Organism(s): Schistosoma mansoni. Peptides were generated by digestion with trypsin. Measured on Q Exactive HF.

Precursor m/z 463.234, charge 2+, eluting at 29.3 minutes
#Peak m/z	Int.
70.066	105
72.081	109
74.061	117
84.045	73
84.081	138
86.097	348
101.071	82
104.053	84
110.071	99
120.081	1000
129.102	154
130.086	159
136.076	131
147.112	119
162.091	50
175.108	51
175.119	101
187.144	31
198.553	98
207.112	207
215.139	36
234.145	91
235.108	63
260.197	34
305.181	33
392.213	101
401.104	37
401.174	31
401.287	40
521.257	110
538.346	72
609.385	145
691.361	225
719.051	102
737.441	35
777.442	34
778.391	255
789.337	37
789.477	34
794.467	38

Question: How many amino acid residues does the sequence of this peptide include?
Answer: 9 residues long.

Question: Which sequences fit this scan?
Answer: FSGLESASK (99%)

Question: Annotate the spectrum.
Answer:
147.11 y1
234.15 y2
305.18 y3
392.21 y4
521.26 y5
691.36 y7
778.39 y8
235.11 b2
129.10 y1-H2O
130.09 y1-NH3
207.11 a2
84.05 immonium E-H2O
84.08 immonium K-NH3
86.10 immonium L/I
120.08 immonium F
Likely interfering peptide: MGQAHLLR/2 at m/z 463.25, with y1 175.12, y3 401.29, y4 538.35, y5 609.39, y6 737.44, y7 794.47